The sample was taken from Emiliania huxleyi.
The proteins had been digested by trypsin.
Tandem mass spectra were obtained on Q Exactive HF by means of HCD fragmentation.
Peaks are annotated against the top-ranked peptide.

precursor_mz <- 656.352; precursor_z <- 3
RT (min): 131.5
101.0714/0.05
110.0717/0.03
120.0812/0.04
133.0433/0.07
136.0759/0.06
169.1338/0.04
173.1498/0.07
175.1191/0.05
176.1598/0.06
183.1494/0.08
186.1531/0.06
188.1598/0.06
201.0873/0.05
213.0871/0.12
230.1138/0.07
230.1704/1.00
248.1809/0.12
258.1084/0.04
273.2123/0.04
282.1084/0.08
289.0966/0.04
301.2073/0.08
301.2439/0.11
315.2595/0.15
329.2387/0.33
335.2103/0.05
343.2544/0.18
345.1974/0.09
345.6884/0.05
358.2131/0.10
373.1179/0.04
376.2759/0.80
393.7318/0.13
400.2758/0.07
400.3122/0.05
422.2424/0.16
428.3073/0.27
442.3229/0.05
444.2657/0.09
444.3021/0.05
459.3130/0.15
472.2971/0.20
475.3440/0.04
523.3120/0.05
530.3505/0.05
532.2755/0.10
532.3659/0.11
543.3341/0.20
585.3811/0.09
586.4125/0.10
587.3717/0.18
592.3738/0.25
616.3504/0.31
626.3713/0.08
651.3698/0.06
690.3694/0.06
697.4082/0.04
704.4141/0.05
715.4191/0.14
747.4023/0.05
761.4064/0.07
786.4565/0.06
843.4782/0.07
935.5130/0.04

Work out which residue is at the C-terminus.
Lysine (K)

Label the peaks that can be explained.
376.2759: y(1); 523.3120: y(2); 651.3698: y(4); 301.2073: b(1); 400.2758: b(2); 616.3504: b(4); 715.4191: b(5); 786.4565: b(6); 843.4782: b(7); 459.3130: y(2)-64; 530.3505: y(3)-64; 587.3717: y(4)-64; 747.4023: y(5)-64; 697.4082: b(5)-18; 273.2123: a(1); 258.1084: int. GAE; 289.0966: int. C[Carbamidomethyl]GA; 133.0433: immonium C(cam); 230.1704: cleaved tag

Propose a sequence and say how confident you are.
- [TMT6plex]-AVTDVAGAELC[Carbamidomethyl]GAM[Oxidation]K[TMT6plex] (0.99)